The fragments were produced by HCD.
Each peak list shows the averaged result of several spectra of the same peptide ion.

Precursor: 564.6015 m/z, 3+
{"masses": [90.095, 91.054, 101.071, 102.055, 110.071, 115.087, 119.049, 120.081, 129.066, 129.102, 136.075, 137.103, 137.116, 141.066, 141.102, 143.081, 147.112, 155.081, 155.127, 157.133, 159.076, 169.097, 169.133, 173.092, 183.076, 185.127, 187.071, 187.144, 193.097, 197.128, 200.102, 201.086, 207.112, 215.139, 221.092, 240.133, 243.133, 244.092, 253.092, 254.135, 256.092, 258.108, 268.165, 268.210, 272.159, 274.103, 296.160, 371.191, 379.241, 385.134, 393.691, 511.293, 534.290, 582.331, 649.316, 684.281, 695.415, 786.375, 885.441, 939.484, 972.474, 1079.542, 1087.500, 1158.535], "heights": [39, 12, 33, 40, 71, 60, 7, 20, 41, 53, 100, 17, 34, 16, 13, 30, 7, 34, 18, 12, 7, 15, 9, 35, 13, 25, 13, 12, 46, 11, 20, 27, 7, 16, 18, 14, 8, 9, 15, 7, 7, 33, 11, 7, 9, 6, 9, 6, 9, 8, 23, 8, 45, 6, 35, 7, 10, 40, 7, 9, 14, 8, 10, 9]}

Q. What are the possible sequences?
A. EAIGYADSVHDYVSR(+10)
Match probability: 0.99

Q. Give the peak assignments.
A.
185.127 y(1)+
272.159 y(2)+
534.290 y(4)+
649.316 y(5)+
786.375 y(6)+
393.691 y(6)++
885.441 y(7)+
972.474 y(8)+
1087.500 y(9)+
201.086 b(2)+
371.191 b(4)+
183.076 b(2)-H2O+
296.160 b(3)-H2O+
102.055 a(1)+
173.092 a(2)+
256.092 int. ADS-H2O
274.103 int. ADS
110.071 H immonium
136.075 Y immonium

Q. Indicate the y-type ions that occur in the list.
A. y1, y2, y4, y5, y6, y7, y8 and y9.

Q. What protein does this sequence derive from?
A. Bacterioferritin (bfr, P0ABD3), residues 103 to 117.